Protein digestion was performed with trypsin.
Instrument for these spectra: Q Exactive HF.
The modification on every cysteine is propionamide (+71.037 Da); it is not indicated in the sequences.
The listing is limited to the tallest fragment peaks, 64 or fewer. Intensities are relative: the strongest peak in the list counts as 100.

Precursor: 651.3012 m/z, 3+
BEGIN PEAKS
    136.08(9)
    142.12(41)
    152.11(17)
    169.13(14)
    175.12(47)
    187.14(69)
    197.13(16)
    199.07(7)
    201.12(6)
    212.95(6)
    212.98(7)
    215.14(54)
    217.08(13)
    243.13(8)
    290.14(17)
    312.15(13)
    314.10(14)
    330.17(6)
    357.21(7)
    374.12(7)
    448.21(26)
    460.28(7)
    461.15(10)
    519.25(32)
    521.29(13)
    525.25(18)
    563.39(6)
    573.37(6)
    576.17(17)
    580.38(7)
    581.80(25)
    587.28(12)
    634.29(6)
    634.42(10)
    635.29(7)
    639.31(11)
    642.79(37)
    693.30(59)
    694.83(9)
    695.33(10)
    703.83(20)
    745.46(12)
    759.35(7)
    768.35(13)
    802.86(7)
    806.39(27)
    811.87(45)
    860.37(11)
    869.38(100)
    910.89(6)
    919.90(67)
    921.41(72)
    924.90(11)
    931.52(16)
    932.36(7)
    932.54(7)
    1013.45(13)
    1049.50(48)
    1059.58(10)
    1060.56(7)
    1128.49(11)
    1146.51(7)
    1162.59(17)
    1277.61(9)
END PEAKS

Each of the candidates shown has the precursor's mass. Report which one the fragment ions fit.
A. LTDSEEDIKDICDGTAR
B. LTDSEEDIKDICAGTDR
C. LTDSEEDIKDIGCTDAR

Which one? B, LTDSEEDIKDICAGTDR.

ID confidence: 0.99
Interpreted peaks:
m/z 869.38: y15^2+
m/z 921.41: y8
m/z 187.14: a2
m/z 919.90: y16^2+
m/z 693.30: y6
m/z 215.14: b2
m/z 1049.50: y9
m/z 175.12: y1
m/z 811.87: y14^2+
m/z 519.25: y5
m/z 806.39: y7
m/z 448.21: y4
m/z 581.80: y10^2+
m/z 703.83: y12^2+
m/z 525.25: y9^2+
m/z 290.14: y2
m/z 1162.59: y10
m/z 197.13: b2-H2O
m/z 217.08: TD internal
m/z 768.35: y13^2+
m/z 312.15: b3-H2O
m/z 639.31: y11^2+
m/z 860.37: y15-H2O^2+
m/z 1128.49: b10-H2O
m/z 695.33: y12-NH3^2+
m/z 461.15: DSEE internal
m/z 1277.61: y11
m/z 694.83: y12-H2O^2+
m/z 199.07: TD-H2O internal
m/z 759.35: y13-H2O^2+
m/z 374.12: EED internal
m/z 802.86: y14-H2O^2+
m/z 1146.51: b10
m/z 330.17: b3
m/z 910.89: y16-H2O^2+